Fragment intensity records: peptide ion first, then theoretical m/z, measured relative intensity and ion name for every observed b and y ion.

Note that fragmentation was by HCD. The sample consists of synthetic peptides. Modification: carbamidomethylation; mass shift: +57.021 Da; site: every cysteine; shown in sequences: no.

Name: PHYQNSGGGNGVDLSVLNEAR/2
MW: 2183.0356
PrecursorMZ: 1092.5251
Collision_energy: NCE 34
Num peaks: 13
175.119 75 y1+
235.119 100 b2+
246.156 17 y2+
398.182 12 b3+
526.241 9 b4+
602.326 10 y5+
701.394 11 y6+
788.426 8 y7+
901.510 33 y8+
1016.537 20 y9+
1457.734 12 y15+
1658.809 13 y17+
1949.931 11 y19+

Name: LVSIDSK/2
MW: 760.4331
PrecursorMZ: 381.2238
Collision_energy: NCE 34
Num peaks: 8
147.113 30 y1+
213.160 11 b2+
234.145 100 y2+
300.192 2 b3+
349.172 56 y3+
462.256 9 y4+
549.288 57 y5+
648.356 13 y6+

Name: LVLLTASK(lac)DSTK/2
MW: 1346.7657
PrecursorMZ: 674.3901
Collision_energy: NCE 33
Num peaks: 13
147.113 16 y1+
213.160 90 b2+
248.160 2 y2+
326.244 37 b3+
335.193 10 y3+
450.219 11 y4+
650.336 12 y5+
737.368 30 y6+
808.405 36 y7+
909.452 100 y8+
1022.536 50 y9+
1135.620 61 y10+
1234.689 3 y11+

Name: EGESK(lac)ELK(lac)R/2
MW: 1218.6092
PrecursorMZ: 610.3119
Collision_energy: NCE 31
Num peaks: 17
175.119 82 y1+
187.071 14 b2+
316.114 9 b3+
375.235 33 y2+
403.146 3 b4+
409.243 6 y5++
452.759 11 y6++
488.319 49 y3+
517.280 2 y7++
545.791 1 y8++
617.362 100 y4+
817.478 26 y5+
845.389 2 b7+
904.510 34 y6+
1033.552 3 y7+
1045.505 2 b8+
1090.574 6 y8+

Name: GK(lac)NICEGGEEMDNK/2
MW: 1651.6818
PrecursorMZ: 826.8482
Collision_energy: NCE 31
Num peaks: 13
147.113 47 y1+
258.145 100 b2+
261.156 53 y2+
372.188 87 b3+
376.183 37 y3+
485.272 25 b4+
507.223 20 y4+
636.266 31 y5+
822.330 10 y7+
831.367 8 b7+
879.351 60 y8+
888.388 7 b8+
1008.394 26 y9+

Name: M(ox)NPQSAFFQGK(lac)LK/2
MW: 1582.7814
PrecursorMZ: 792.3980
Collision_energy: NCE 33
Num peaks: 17
147.113 17 y1+
260.197 12 y2+
262.086 54 b2+
359.138 10 b3+
460.313 9 y3+
487.197 5 b4+
517.334 42 y4+
645.393 20 y5+
661.859 44 y11++
792.461 63 y6+
939.530 53 y7+
1010.567 41 y8+
1097.599 100 y9+
1124.483 4 b10+
1225.658 26 y10+
1322.710 80 y11+
1436.753 3 y12+

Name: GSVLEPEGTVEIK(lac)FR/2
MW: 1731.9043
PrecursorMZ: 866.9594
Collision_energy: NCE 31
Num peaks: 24
145.061 1 b2+
175.119 20 y1+
244.129 30 b3+
322.187 4 y2+
357.213 11 b4+
486.256 6 b5+
511.287 1 y8++
522.303 7 y3+
583.309 2 b6+
624.335 13 y10++
635.388 4 y4+
688.856 1 y11++
706.369 1 b13++
712.351 3 b7+
764.430 11 y5+
863.499 7 y6+
964.546 1 y7+
969.489 2 b10+
1021.568 11 y8+
1150.610 8 y9+
1211.615 1 b12+
1247.663 100 y10+
1376.706 11 y11+
1489.790 3 y12+

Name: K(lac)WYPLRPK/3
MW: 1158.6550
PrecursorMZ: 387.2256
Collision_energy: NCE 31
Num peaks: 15
147.113 12 y1+
244.166 13 y2+
275.637 2 b3++
305.705 71 y5++
324.163 1 b4++
400.267 24 y3+
458.756 8 b6++
480.277 9 y7++
507.282 1 b7++
513.351 28 y4+
550.266 29 b3+
610.404 100 y5+
647.319 1 b4+
773.467 7 y6+
959.546 2 y7+

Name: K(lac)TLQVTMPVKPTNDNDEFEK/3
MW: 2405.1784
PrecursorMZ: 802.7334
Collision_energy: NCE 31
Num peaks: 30
147.113 66 y1+
208.131 1 b3++
276.155 31 y2+
302.171 100 b2+
321.695 3 b5++
415.255 46 b3+
423.224 23 y3+
543.314 26 b4+
552.266 18 y4+
604.757 11 y10++
642.382 12 b5+
648.373 8 b11++
667.293 27 y5+
668.804 21 y11++
766.865 57 y13++
813.432 5 b14++
882.909 39 y15++
896.363 1 y7+
932.443 21 y16++
992.488 11 b17++
996.473 23 y17++
1010.406 3 y8+
1053.015 46 y18++
1111.454 4 y9+
1208.507 76 y10+
1336.602 9 y11+
1435.670 4 y12+
1510.830 1 b13+
1532.723 21 y13+
1764.811 2 y15+